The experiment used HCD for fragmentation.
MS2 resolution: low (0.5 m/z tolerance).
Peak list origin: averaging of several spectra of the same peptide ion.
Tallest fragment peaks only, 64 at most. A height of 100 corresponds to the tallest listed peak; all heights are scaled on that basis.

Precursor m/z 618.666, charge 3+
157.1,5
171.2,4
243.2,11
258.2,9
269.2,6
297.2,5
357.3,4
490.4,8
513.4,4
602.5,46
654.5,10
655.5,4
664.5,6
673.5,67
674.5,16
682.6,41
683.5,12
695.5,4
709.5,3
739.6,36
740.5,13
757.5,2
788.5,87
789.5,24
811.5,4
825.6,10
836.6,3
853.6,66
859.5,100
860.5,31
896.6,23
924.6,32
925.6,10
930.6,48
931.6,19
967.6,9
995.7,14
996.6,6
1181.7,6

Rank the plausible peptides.
ERLIAVGNAAADAINEAR (prob. 0.99)

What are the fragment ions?
157.1 (y1-H2O), 258.2 (a2), 269.2 (b2-NH3), 357.3 (y3-H2O), 602.5 (y5), 654.5 (a6), 664.5 (b6-H2O), 673.5 (y6), 674.5 (y6 13C), 682.6 (b6), 739.6 (b7), 788.5 (y7), 789.5 (y7 13C), 825.6 (a8), 836.6 (b8-NH3), 853.6 (b8), 859.5 (y8), 860.5 (y8 13C), 896.6 (a9), 924.6 (b9), 925.6 (b9 13C), 930.6 (y9), 931.6 (y9 13C), 967.6 (a10), 995.7 (b10), 996.6 (b10 13C), 1181.7 (b12)